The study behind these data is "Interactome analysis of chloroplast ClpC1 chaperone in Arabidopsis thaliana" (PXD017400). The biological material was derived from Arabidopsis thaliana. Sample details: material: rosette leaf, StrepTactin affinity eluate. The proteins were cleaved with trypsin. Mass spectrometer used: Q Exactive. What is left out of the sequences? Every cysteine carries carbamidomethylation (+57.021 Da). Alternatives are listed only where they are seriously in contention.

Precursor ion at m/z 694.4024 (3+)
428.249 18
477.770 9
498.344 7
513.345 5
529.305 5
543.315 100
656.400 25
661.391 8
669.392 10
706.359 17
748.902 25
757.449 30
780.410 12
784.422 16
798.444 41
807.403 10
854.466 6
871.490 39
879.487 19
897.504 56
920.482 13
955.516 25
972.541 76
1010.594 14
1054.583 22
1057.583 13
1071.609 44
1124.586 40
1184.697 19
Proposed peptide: LSGGLLQEVIVTNTLPVAEK
Certainty: firm, 99%
Chemical formula: C93H161N23O30; Calculated mass: 2080.1780 Da; Share of listed intensity explained: 76%; Bonds covered: 10 of 19; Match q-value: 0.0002; Precursor neutral mass: 2080.185 Da; Residues the ladder does not order: L1-L5, L6-Q7, P16-K20
Assignments:
543.315	y5
656.400	y6 +L
757.449	y7 +T
871.490	y8 +N
972.541	y9 +T
1071.609	y10 +V
1184.697	y11 +I
428.249	b5
669.392	b7 +LQ
798.444	b8 +E
897.504	b9 +V
1010.594	b10 +I
854.466	y8-NH3
955.516	y9-NH3
477.770	y9-H2O^2
1054.583	y10-NH3
879.487	b9-H2O